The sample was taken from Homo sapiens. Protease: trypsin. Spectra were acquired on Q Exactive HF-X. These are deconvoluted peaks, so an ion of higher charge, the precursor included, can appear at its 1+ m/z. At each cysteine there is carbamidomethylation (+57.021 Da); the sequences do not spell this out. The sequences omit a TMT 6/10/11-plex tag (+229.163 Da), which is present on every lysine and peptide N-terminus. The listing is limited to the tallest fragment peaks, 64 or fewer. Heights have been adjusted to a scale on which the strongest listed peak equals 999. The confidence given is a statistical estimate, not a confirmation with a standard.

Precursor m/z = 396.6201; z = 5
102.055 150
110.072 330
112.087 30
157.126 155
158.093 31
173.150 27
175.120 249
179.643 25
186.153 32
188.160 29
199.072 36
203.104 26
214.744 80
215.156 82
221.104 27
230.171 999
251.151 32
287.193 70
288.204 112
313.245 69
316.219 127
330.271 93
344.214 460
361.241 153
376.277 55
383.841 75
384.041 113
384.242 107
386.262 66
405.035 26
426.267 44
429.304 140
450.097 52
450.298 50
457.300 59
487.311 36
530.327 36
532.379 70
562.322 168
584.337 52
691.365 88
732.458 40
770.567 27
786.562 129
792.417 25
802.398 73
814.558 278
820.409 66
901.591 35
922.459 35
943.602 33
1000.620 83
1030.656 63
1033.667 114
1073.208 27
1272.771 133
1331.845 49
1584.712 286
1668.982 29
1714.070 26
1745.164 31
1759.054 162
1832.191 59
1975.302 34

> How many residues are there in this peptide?
13 residues long.

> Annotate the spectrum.
y_1 +R at 175.120, y_2 +L at 288.204, y_4 +HH at 562.322, y_5 +E at 691.365, y_6 +E at 820.409, b_1 +G at 287.193, b_2 +G at 344.214, b_3 +I at 457.300, b_4 +K at 814.558, b_5 +E at 943.602, y_1-NH3 at 158.093, y_6-H2O at 802.398, a_2 at 316.219, a_3 at 429.304, a_4 at 786.562, immonium E at 102.055, immonium H at 110.072, immonium R-NH3 at 112.087, intact tag at 230.171

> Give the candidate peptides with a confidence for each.
* GGIKEDTEEHHLR (confidence 0.99)

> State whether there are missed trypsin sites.
1, located after K4.

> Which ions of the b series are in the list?
b1, b2, b3, b4 and b5.

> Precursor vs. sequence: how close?
m/z (calc) = 396.6200; error = +0.2 ppm.

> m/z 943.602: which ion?
For m/z 943.602, the assignment is b_5: the first 5 residues (GGIKE), charge 1+.